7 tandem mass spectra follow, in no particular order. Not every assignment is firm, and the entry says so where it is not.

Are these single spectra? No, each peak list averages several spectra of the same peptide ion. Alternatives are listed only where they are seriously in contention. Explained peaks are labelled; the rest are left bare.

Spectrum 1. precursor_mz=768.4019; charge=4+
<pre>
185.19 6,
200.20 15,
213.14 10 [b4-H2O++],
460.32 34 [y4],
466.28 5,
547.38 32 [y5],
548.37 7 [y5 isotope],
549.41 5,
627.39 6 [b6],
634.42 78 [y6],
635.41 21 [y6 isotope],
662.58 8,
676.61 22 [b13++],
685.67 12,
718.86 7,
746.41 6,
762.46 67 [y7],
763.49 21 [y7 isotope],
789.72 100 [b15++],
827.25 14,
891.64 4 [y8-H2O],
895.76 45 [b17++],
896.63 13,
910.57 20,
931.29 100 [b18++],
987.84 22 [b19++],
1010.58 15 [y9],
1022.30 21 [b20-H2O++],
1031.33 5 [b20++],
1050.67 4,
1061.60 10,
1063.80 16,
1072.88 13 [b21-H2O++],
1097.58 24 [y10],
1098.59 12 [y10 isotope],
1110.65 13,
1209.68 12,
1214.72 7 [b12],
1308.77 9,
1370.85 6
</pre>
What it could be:
* HAPHAIALFGQAHLLPDAISTFQSSPSTR - 90%
Intensity explained: 79%

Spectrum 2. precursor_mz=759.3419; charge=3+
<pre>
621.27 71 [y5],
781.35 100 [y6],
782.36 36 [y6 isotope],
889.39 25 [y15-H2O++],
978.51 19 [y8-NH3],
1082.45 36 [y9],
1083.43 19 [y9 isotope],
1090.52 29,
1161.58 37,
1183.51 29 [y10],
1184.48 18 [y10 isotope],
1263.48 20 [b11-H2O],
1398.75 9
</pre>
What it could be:
* GFFEC[Carbamidomethyl]THDVTSLTC[Carbamidomethyl]ADFLR - 60%

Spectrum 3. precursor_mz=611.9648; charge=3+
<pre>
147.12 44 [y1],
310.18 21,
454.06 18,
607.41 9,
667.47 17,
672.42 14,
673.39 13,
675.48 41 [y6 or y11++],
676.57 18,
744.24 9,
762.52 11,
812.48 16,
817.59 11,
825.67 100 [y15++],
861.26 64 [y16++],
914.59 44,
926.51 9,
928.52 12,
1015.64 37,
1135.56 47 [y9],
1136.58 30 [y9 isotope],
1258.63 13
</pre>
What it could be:
* LAGATADVHC[Carbamidomethyl]YDVSLNK - 90%
Intensity explained: 54%

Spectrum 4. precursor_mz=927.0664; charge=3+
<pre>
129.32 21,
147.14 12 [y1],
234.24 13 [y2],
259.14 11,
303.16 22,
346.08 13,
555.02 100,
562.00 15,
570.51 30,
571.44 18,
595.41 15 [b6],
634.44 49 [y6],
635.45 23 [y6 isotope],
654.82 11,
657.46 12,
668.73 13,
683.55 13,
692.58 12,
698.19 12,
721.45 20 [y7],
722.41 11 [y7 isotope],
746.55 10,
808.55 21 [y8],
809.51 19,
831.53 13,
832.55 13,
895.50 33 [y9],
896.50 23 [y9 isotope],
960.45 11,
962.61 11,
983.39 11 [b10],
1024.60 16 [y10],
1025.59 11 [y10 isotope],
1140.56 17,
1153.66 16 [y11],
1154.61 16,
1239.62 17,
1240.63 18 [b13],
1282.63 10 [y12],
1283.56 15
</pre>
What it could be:
* GDGDIHN[Deamidated]SGETGVSGLEEESSSPGM[Oxidation]VSK - 99%
Intensity explained: 40%

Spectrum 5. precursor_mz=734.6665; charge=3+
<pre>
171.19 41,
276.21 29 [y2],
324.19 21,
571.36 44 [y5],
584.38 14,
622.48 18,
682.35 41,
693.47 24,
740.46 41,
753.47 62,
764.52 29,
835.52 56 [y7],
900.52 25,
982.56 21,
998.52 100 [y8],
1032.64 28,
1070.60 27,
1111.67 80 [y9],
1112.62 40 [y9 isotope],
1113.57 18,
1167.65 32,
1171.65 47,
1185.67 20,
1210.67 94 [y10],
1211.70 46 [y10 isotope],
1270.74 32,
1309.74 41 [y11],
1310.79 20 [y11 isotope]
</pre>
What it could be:
* FYSGDC[Carbamidomethyl]YVVLYTYHSAEK - 90%
Intensity explained: 51%

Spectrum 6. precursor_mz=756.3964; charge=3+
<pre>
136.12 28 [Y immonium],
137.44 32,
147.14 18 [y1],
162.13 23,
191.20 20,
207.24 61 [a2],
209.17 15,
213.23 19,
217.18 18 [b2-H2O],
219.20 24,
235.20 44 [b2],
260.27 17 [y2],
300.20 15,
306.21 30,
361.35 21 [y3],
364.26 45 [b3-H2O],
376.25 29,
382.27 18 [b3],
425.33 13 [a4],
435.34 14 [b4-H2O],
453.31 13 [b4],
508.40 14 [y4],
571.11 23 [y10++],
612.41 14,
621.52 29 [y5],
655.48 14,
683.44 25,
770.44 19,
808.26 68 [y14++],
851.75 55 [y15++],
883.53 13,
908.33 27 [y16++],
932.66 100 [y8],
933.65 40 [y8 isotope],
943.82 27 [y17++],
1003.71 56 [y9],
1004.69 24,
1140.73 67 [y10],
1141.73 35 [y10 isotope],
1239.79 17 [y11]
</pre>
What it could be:
* FSFALSPDYVHAPVDLFTLK - 99%
Intensity explained: 73%

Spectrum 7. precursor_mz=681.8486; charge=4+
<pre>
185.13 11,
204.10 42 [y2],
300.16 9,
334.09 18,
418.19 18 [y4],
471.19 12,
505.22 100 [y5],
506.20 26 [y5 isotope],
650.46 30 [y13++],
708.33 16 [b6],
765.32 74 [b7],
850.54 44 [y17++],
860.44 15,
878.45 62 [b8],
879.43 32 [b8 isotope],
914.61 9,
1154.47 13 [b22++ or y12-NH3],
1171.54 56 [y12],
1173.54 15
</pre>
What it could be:
* KYDSTLGIFDADVKPVGDNAISVDGK - 90%
Intensity explained: 85%

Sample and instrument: The sample was taken from Zea mays. The experiment used HCD for fragmentation. Fragment tolerance: 0.5 m/z.